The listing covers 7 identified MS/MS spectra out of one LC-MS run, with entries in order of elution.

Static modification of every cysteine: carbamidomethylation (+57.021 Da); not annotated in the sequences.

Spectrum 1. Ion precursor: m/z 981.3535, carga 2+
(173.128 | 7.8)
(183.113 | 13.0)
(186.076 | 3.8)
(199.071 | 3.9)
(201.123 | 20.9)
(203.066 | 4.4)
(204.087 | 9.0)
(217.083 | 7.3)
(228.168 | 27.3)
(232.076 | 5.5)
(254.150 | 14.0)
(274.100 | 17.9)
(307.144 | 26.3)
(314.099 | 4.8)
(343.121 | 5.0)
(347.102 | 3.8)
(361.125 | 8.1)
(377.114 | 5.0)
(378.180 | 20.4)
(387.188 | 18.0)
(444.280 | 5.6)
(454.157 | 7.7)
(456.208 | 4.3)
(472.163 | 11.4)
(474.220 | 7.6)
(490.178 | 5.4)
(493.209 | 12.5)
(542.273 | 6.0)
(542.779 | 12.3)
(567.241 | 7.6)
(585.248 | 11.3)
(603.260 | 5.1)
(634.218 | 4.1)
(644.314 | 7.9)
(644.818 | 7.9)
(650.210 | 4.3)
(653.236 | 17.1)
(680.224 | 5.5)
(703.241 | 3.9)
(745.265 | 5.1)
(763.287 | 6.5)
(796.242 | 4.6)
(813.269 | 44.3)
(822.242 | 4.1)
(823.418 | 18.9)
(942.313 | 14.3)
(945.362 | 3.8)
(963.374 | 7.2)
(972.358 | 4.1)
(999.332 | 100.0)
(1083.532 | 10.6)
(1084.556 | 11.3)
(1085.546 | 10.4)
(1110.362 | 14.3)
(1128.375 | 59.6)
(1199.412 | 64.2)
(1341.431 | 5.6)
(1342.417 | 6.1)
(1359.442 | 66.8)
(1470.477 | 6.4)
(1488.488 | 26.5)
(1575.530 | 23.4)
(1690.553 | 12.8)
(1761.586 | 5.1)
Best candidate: LSADSECAEGECCDACK
How sure: 99%
Other candidates: none
Mass error: +0.9 ppm
Species: Equus caballus
Marked peaks:
307.144,y2
378.180,y3
493.209,y4
653.236,y5
813.269,y6
942.313,y7
999.332,y8
1128.375,y9
1199.412,y10
1359.442,y11
680.224,y11++
1488.488,y12
1575.530,y13
1690.553,y14
1761.586,y15
201.123,b2
387.188,b4
474.220,b5
603.260,b6
763.287,b7
963.374,b9
796.242,y6-NH3
1110.362,y9-H2O
1341.431,y11-H2O
1342.417,y11-NH3
1470.477,y12-H2O
183.113,b2-H2O
254.150,b3-H2O
456.208,b5-H2O
585.248,b6-H2O
945.362,b9-H2O
173.128,a2
972.358,prec-H2O++
199.071,internal-SE-H2O
203.066,internal-DS
217.083,internal-SE
232.076,internal-CA
347.102,internal-GEC
377.114,internal-SEC

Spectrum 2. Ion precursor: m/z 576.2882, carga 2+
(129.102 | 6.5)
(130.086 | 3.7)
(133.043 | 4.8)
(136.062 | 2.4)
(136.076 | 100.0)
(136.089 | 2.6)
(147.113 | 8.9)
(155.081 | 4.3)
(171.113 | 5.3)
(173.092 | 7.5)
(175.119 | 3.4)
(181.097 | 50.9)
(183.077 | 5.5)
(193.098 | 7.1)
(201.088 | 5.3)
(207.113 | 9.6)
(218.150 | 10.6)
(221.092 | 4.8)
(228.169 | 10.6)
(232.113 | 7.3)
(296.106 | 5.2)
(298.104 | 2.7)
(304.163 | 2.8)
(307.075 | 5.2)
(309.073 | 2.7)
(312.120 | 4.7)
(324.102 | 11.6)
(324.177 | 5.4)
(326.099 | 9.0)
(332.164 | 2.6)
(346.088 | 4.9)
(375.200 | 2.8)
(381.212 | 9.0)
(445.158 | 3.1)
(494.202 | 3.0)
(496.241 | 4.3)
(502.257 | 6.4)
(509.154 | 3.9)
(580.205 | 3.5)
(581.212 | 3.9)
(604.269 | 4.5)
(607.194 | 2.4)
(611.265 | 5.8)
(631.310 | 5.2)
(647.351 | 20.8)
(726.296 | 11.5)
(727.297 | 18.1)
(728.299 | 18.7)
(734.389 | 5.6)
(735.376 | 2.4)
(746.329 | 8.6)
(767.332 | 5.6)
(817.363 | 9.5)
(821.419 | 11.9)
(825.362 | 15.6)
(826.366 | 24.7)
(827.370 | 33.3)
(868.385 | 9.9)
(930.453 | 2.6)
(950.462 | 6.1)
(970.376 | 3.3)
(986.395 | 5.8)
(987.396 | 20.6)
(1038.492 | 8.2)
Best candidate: IGLTYNDNNK
How sure: 99%
Other candidates: none
Mass error: -0.0 ppm
Species: Equus caballus
Marked peaks:
147.113,y1
375.200,y3
604.269,y5
767.332,y6
868.385,y7
1038.492,y9
171.113,b2
129.102,y1-H2O
130.086,y1-NH3
136.076,imm(Y)
Probable second peptide in the scan: YCVDDDYAK (2+), giving y2 218.150, b2 324.102, y3 381.212, y4 496.241, y5 611.265, y6 726.296, y7 825.362

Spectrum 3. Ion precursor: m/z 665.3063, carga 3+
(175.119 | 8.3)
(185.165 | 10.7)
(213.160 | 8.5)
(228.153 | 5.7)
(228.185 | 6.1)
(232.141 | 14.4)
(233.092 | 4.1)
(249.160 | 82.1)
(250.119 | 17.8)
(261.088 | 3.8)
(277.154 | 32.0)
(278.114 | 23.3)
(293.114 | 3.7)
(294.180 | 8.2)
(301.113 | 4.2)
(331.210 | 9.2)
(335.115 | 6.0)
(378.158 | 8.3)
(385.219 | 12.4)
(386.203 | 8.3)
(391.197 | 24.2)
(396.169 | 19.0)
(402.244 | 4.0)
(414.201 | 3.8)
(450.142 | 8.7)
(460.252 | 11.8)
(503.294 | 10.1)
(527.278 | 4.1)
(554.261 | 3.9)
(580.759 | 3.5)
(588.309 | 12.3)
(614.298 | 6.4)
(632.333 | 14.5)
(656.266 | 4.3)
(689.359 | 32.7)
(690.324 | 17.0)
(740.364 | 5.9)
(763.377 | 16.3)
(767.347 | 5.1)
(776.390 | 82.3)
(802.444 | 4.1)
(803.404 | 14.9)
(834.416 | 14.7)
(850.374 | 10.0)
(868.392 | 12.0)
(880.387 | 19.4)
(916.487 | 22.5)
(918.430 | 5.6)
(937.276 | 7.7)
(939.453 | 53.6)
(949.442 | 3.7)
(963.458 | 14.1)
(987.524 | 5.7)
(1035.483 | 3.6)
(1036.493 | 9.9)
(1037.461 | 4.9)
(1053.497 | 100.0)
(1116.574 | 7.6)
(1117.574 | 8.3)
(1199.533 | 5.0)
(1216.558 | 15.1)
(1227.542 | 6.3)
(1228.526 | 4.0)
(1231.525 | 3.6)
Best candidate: NAVHGSSNTYEAMETINR
How sure: 90%
Other candidates: none
Mass error: +0.6 ppm
Species: Equus caballus
Marked peaks:
175.119,y1
402.244,y3
503.294,y4
632.333,y5
763.377,y6
834.416,y7
963.458,y8
614.298,y10++
767.347,b8
868.392,b9
580.759,b11++
1231.525,b12
385.219,y3-NH3
850.374,b9-H2O
Probable second peptide in the scan: LYNYSTQEVGR (2+), giving y2 232.141, b2 277.154, y3 331.210, b3 391.197, y4 460.252, b4 554.261, y5 588.309, y6 689.359, y7 776.390, y8 939.453, y9 1053.497, y10 1216.558

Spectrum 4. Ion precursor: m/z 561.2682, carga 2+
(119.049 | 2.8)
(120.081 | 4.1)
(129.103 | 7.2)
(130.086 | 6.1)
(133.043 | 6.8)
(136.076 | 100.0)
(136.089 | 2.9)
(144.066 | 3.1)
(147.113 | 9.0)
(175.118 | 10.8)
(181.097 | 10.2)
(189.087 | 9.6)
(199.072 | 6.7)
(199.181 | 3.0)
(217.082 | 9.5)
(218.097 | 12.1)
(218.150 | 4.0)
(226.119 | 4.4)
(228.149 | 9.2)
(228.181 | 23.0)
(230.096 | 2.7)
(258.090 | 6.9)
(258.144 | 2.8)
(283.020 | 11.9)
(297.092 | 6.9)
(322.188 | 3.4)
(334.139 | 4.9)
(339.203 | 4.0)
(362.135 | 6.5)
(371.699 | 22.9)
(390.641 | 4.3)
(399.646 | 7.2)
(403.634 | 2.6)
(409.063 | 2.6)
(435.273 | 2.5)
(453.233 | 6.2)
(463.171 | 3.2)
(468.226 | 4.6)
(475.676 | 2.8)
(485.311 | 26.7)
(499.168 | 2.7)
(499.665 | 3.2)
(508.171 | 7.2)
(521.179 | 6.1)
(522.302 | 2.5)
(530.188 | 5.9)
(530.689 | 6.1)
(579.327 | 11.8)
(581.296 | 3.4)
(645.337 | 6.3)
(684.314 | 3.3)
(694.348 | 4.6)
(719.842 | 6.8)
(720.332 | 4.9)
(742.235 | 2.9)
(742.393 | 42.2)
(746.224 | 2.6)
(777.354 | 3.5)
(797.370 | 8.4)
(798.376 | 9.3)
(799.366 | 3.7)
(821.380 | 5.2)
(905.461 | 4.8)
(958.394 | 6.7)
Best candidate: DTYPCPLQK
How sure: 99%
Other candidates: none
Mass error: -0.4 ppm
Species: Equus caballus
Marked peaks:
147.113,y1
485.311,y4
645.337,y5
742.393,y6
371.699,y6++
905.461,y7
453.233,y7++
217.082,b2
129.103,y1-H2O
130.086,y1-NH3
258.144,y2-NH3
199.072,b2-H2O
362.135,b3-H2O
958.394,b8-NH3
189.087,a2
230.096,internal-PC-CO
258.090,internal-PC
339.203,internal-PLQ
468.226,internal-PCPL
133.043,imm(C(cam))
136.076,imm(Y)

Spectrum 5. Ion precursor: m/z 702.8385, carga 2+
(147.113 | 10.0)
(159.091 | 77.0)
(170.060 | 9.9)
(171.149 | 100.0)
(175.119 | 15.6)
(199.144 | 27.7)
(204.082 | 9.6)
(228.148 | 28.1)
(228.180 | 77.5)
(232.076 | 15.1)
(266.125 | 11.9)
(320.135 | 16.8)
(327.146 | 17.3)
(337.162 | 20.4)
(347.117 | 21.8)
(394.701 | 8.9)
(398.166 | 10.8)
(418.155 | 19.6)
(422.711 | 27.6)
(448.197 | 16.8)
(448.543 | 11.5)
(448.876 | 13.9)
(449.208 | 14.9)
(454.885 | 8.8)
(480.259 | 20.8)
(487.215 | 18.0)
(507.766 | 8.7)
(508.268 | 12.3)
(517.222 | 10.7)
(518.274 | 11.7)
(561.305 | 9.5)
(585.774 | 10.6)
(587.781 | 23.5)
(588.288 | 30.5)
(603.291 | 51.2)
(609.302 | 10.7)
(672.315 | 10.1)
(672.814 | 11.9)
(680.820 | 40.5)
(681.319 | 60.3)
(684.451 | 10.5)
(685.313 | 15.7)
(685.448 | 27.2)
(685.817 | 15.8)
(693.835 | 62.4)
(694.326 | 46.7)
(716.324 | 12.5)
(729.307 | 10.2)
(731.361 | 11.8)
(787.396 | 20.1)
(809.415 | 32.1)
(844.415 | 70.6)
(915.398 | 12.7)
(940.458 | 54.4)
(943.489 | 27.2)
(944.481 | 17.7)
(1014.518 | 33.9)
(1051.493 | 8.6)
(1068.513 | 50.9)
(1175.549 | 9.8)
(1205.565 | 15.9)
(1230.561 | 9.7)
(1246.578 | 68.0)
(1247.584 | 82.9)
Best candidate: QAHQMSLEGFTR
How sure: 99%
Other candidates: none
Mass error: +0.6 ppm
Marked peaks:
175.119,y1
480.259,y4
609.302,y5
809.415,y7
940.458,y8
1068.513,y9
1205.565,y10
603.291,y10++
337.162,b3
1230.561,b11
1051.493,y9-NH3
320.135,b3-NH3
448.197,b4-NH3
693.835,prec-H2O++
694.326,prec-NH3++

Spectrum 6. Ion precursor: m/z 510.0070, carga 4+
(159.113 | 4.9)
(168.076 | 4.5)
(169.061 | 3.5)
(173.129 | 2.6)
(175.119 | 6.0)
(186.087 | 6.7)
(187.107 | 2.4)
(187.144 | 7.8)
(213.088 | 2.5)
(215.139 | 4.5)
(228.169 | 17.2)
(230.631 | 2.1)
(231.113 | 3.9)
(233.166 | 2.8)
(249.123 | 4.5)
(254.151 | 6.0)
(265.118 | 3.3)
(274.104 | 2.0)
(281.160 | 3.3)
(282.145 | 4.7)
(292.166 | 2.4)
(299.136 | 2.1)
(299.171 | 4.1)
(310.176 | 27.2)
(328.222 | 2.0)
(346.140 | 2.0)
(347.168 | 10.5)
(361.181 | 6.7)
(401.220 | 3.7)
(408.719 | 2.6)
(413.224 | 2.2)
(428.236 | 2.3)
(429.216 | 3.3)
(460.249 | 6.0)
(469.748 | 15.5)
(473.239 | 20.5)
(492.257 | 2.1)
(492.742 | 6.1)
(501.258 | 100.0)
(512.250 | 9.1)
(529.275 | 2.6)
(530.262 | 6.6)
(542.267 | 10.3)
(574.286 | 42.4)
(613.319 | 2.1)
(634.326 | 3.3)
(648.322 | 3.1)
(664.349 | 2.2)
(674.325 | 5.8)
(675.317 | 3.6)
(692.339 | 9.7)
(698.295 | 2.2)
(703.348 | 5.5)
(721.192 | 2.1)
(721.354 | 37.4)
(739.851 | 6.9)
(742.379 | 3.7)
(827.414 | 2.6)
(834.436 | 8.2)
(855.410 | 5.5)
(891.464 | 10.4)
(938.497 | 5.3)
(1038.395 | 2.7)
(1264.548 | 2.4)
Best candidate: TILLTTHHMDEADVLGDR
How sure: 90%
Other candidates: none
Mass error: -0.4 ppm
Species: Equus caballus
Marked peaks:
175.119,y1
347.168,y3
460.249,y4
230.631,y4++
855.410,y15++
215.139,b2
328.222,b3
739.851,b13++
187.144,a2
Probable second peptide in the scan: QGLFTYYK (2+), giving b2 186.087, b3 299.171, y2 310.176, y3 473.239, y4 574.286, y5 721.354, y6 834.436, y7 891.464

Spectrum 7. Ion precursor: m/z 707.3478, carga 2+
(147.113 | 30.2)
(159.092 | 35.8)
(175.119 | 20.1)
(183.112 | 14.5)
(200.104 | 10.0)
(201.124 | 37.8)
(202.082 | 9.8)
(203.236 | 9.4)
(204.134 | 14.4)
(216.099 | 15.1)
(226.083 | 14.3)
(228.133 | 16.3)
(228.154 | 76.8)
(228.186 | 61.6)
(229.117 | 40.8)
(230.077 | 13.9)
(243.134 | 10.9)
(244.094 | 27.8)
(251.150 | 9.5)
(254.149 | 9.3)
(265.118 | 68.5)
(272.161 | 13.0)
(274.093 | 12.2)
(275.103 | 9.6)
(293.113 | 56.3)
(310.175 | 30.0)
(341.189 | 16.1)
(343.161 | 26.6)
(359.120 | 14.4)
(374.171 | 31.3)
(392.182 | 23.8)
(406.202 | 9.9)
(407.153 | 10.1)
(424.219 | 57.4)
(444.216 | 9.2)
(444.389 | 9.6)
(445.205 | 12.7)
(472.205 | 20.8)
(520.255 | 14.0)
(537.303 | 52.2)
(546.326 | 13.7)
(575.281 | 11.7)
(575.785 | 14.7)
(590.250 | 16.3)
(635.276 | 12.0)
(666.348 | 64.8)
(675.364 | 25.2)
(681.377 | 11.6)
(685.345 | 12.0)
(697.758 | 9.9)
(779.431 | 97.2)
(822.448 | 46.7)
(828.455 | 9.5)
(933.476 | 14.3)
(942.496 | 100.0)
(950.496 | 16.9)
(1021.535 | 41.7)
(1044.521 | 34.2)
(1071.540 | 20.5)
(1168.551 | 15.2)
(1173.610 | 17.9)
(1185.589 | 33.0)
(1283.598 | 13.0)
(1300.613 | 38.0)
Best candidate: LDNEYLELNYK
How sure: 99%
Other candidates: none
Mass error: -0.9 ppm
Species: Equus caballus
Marked peaks:
147.113,y1
310.175,y2
424.219,y3
537.303,y4
666.348,y5
779.431,y6
942.496,y7
1071.540,y8
1185.589,y9
1300.613,y10
229.117,b2
343.161,b3
472.205,b4
635.276,b5
1168.551,y9-NH3
1283.598,y10-NH3
201.124,a2
202.082,internal-DN-CO
216.099,internal-NE-CO
226.083,internal-NE-H2O
228.133,internal-LN
230.077,internal-DN
243.134,internal-LE
244.094,internal-NE
265.118,internal-EY-CO
275.103,internal-EY-H2O
293.113,internal-EY
359.120,internal-DNE

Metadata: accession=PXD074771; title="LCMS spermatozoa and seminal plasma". The biological source of the sample is Equus caballus. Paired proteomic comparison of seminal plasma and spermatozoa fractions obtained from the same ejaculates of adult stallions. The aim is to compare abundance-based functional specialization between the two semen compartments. Ejaculates separated into seminal plasma and sperm pellet; proteins digested and analysed by Vanquish nanoLC with Orbitrap Exploris 240 in DDA mode; Sequest HT search against horse UniProt proteome, 1% FDR. The sample: material: spermatozoa (semen pellet). Digest: trypsin. Fragmentation method: HCD.